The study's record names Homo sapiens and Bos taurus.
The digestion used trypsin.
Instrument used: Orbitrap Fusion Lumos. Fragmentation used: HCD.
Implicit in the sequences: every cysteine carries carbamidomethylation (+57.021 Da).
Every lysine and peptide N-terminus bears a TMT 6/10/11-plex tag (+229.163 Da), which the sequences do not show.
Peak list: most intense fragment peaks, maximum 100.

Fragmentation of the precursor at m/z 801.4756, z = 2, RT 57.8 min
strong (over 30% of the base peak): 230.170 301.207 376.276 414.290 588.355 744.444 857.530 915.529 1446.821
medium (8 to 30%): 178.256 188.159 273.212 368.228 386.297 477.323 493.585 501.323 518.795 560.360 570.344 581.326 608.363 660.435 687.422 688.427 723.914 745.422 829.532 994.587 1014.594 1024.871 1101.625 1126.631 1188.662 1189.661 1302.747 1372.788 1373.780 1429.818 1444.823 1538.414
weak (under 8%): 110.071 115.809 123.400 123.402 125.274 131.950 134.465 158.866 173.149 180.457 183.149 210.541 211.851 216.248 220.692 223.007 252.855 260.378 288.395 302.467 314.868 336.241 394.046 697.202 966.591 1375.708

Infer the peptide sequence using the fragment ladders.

The precursor has m/z 801.4756 and charge 2+, which gives a neutral mass of 1600.937 Da.

Start at 19.018 (water plus a proton) and follow the y series from the C-terminus:
y1 376.276: +357.258 = K(+229.16)
y2 477.323: +101.047 = T
y3 608.363: +131.040 = M
y4 745.422: +137.059 = H
y6 915.529: +170.107 = a gap (could be A + V, or G + L/I, in either order)
y7 1014.594: +99.065 = V
y8 1101.625: +87.031 = S
y9 1188.662: +87.037 = S
Final y -> MH+: 413.28 = a gap (could be A + L/I, after taking off the terminal +229.16, in either order)

b series, read from the N-terminus, starting from a proton (1.007):
b1 301.207: +300.200 = A with the terminal +229.16
b2 414.290: +113.083 = L/I
b3 501.323: +87.033 = S
b4 588.355: +87.032 = S
b5 687.422: +99.067 = V
b6 744.444: +57.022 = G
b7 857.530: +113.086 = L/I
b8 994.587: +137.057 = H
End of the b ladder to MH+ - H2O: 589.35 = a gap, left open

Match = ALSSVGLHMTK, mass (calc.) = 1600.938 Da. The mass differences alone cannot distinguish L from I.

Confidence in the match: 0.99
Annotation: {"immonium H": 110.071, "tag ion": 230.170, "a1": 273.212, "b1": 301.207, "y1": 376.276, "a2": 386.297, "b2": 414.290, "y2": 477.323, "b3": 501.323, "a4": 560.360, "b4-H2O": 570.344, "b4": 588.355, "y3": 608.363, "b5": 687.422, "b6": 744.444, "y4": 745.422, "a7": 829.532, "b7": 857.530, "y6": 915.529, "a8": 966.591, "b8": 994.587, "y7": 1014.594, "y8": 1101.625, "y9": 1188.662, "y9+i": 1189.661}